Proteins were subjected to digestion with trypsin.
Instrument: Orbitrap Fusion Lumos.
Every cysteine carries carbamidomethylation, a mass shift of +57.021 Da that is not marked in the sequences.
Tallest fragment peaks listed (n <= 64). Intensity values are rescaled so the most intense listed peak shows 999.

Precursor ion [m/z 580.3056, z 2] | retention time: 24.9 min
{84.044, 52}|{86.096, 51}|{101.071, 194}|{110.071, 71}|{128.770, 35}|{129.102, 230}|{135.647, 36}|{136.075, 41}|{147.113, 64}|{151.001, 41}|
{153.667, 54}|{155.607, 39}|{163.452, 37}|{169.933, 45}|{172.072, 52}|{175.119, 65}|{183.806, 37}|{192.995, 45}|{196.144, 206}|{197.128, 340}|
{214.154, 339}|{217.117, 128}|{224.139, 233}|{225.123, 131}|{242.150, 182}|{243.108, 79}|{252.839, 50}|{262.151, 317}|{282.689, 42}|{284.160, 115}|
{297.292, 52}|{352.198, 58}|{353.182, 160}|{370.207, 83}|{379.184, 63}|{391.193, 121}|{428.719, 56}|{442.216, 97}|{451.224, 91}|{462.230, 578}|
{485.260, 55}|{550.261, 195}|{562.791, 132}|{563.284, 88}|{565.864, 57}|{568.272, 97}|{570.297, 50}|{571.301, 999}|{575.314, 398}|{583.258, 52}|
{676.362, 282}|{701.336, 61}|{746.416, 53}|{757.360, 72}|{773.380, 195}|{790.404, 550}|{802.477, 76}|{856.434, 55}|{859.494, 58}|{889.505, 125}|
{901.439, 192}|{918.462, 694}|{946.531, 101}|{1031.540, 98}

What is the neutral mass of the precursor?
(m/z − 1.00728) × 2 = 1158.597 Da.

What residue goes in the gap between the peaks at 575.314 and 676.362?
The two peaks differ by 101.048; this matches threonine (T), residue mass 101.048.

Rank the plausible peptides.
QLQNTIAESR (very strong, 99%)

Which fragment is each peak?
571.301 precursor-H2O^2+, 918.462 y8, 462.230 y4, 790.404 y7, 575.314 y5, 214.154 a2, 262.151 y2, 676.362 y6, 224.139 b2-H2O, 773.380 y7-NH3, 101.071 a1, 901.439 y8-NH3, 242.150 b2, 353.182 b3-NH3, 225.123 b2-NH3, 391.193 y3, 1031.540 y9, 568.272 b5-NH3, 451.224 y8-NH3^2+, 370.207 b3, 243.108 QN internal, 175.119 y1, 352.198 b3-H2O, 84.044 immonium E-H2O, 86.096 immonium L/I

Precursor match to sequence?
Since the calculated m/z is 580.3069, the error works out to -2.3 ppm.

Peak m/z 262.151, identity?
m/z 262.151: y2, the last 2 residues (SR), charge 1+.

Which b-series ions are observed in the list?
b2 and b3.